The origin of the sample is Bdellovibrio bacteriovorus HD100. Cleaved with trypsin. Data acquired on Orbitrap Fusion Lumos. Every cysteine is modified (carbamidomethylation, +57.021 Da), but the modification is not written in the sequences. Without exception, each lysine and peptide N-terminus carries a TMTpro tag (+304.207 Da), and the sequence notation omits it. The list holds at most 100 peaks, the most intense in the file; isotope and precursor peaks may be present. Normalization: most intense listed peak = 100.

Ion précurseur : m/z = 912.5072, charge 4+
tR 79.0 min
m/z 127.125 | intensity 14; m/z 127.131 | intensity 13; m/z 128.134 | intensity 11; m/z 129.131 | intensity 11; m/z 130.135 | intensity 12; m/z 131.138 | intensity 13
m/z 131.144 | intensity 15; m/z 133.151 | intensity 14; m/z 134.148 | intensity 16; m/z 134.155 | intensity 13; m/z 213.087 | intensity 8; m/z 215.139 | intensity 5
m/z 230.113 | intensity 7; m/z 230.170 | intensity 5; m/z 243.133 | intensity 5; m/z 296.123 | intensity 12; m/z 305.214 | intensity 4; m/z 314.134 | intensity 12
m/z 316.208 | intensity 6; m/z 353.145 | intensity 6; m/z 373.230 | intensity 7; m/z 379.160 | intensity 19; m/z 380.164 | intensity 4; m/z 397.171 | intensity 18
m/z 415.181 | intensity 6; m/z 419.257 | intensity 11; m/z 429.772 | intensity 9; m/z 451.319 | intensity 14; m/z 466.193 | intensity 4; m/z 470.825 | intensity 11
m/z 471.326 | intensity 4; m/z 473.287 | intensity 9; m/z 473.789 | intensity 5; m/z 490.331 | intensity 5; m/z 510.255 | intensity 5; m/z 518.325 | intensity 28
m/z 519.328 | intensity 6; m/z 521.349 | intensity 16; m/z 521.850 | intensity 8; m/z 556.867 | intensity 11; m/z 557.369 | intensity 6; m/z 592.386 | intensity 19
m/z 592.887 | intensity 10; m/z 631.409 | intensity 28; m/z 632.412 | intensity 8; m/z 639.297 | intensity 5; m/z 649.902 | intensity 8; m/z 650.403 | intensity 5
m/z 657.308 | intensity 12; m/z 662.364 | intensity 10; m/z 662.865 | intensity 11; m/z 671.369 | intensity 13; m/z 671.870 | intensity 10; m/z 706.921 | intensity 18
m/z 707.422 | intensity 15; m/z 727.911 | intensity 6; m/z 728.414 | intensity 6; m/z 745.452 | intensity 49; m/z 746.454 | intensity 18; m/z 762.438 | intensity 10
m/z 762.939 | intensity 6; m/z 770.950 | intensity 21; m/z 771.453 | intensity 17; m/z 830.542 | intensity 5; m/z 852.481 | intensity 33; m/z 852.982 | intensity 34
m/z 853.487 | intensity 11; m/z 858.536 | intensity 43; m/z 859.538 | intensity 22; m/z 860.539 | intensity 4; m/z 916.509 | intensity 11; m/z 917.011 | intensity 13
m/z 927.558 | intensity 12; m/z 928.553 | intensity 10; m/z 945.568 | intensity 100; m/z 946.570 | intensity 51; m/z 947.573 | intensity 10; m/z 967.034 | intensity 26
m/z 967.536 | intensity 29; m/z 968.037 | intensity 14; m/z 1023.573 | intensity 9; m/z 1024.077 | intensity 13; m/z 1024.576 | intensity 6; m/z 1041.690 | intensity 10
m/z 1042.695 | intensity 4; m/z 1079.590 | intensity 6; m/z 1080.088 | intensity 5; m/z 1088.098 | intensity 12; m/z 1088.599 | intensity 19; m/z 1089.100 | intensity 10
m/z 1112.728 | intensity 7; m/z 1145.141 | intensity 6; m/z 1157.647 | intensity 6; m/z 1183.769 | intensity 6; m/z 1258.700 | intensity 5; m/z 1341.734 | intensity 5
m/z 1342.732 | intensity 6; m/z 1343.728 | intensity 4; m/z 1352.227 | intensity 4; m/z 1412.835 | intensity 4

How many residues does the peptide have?
The peptide has 25 residues.

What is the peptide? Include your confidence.
NVLNLSPDTTIEITQYQNDAATGKK
Match probability: 0.99

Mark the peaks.
reporter ion	127.125
reporter ion	127.131
reporter ion	128.134
reporter ion	129.131
reporter ion	130.135
reporter ion	131.138
reporter ion	131.144
reporter ion	133.151
reporter ion	134.148
reporter ion	134.155
internal-PD	213.087
internal-TI	215.139
internal-TQ	230.113
internal-IE	243.133
internal-PDT-H2O	296.123
tag ion	305.214
internal-PDT	314.134
internal-PDTT	415.181
b1	419.257
y1	451.319
y3++	470.825
y3++ 13C	471.326
a2	490.331
b2	518.325
b2 13C	519.328
y4++	521.349
y4++ 13C	521.850
y5++	556.867
y5++ 13C	557.369
y6++	592.386
y6++ 13C	592.887
b3	631.409
b3 13C	632.412
y7++	649.902
y7++ 13C	650.403
internal-PDTTIE	657.308
y8++	706.921
y8++ 13C	707.422
b4	745.452
b4 13C	746.454
y9-NH3++	762.438
y9-NH3++ 13C	762.939
y9++	770.950
y9++ 13C	771.453
a5	830.542
y10++	852.481
y10++ 13C	852.982
y10++ 13C2	853.487
b5	858.536
b5 13C	859.538
b5 13C2	860.539
y11++	916.509
y11++ 13C	917.011
b6-H2O	927.558
b6-H2O 13C	928.553
b6	945.568
b6 13C	946.570
b6 13C2	947.573
y12++	967.034
y12++ 13C	967.536
y12++ 13C2	968.037
y13++	1023.573
y13++ 13C	1024.077
y13++ 13C2	1024.576
y4	1041.690
y4 13C	1042.695
y14-NH3++	1079.590
y14-NH3++ 13C	1080.088
y14++	1088.098
y14++ 13C	1088.599
y14++ 13C2	1089.100
y5	1112.728
b8	1157.647
y6	1183.769
b9	1258.700
b10-H2O	1341.734
b10-H2O 13C	1342.732
b10-H2O 13C2	1343.728
y8	1412.835

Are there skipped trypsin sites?
1 altogether: after K24.

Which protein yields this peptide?
FecR protein domain-containing protein (Bd2642, Q6MJX4), residues 72 to 96.

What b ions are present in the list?
b1, b2, b3, b4, b5, b6, b8 and b9.